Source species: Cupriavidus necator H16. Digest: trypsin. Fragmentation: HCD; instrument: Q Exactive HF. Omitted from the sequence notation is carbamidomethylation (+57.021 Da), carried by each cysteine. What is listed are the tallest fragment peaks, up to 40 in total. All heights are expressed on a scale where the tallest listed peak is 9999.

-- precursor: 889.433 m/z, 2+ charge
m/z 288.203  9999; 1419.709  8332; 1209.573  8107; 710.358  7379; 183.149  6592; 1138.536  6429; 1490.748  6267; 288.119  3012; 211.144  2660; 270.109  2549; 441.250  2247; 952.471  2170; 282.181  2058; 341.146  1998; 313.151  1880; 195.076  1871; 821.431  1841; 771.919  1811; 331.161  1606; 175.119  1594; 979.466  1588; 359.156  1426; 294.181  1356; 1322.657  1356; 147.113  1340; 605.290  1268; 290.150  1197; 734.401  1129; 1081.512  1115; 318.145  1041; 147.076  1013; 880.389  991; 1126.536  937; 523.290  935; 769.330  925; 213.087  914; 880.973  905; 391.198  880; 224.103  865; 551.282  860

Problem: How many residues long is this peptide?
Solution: Residues: 17.

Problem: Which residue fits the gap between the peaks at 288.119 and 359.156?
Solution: Here the gap is 71.037, a match for alanine (A) with its residue mass of 71.037.

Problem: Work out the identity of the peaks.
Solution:
* 147.113 = y1
* 294.181 = y2
* 441.250 = y3
* 734.401 = y6
* 821.431 = y7
* 952.471 = y8
* 1081.512 = y9
* 1138.536 = y10
* 1209.573 = y11
* 605.290 = y11(2+)
* 1322.657 = y12
* 1419.709 = y13
* 710.358 = y13(2+)
* 1490.748 = y14
* 288.119 = b3
* 359.156 = b4
* 523.290 = y4-NH3
* 213.087 = b2-H2O
* 270.109 = b3-H2O
* 341.146 = b4-H2O
* 551.282 = b6-H2O
* 331.161 = a4
* 183.149 = internal PI-CO
* 211.144 = internal PI
* 282.181 = internal API

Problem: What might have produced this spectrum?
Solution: ETGAPIAGEMSGHVFFK (0.99)

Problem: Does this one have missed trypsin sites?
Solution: Missed sites: 0.